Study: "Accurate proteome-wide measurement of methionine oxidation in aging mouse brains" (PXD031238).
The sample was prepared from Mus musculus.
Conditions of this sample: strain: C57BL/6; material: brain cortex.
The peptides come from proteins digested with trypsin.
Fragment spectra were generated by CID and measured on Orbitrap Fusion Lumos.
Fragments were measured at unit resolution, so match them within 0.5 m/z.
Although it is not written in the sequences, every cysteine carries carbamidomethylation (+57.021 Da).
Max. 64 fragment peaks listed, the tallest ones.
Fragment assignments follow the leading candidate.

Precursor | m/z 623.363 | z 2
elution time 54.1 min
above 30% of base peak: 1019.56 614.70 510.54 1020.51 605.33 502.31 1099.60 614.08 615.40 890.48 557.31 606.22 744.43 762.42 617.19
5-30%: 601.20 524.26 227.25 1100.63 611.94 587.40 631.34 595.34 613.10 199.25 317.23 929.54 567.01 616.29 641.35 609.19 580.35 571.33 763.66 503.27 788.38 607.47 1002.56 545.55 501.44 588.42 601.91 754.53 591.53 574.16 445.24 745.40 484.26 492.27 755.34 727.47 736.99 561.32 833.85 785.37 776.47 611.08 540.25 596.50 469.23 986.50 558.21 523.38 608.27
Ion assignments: 317.23 y3; 445.24 y4; 502.31 y5; 615.40 y6; 762.42 y7; 890.48 y8; 1019.56 y9; 510.54 y9 2+; 567.01 y10 2+; 227.25 b2; 484.26 b4; 631.34 b5; 744.43 b6; 929.54 b8; 986.50 b9; 1099.60 b10; 1002.56 y9-NH3; 727.47 b6-NH3; 199.25 a2; 614.70 p-H2O 2+; 503.27 y5 isotope; 616.29 y6 isotope; 1100.63 b10 isotope
Top candidate: IIEQFLGQGIK (prob. 0.99)
Modifications: none; Elemental formula: C58H96N14O16; Organism: Mus musculus; Precursor neutral mass: 1244.711 Da; Order taken from the database: none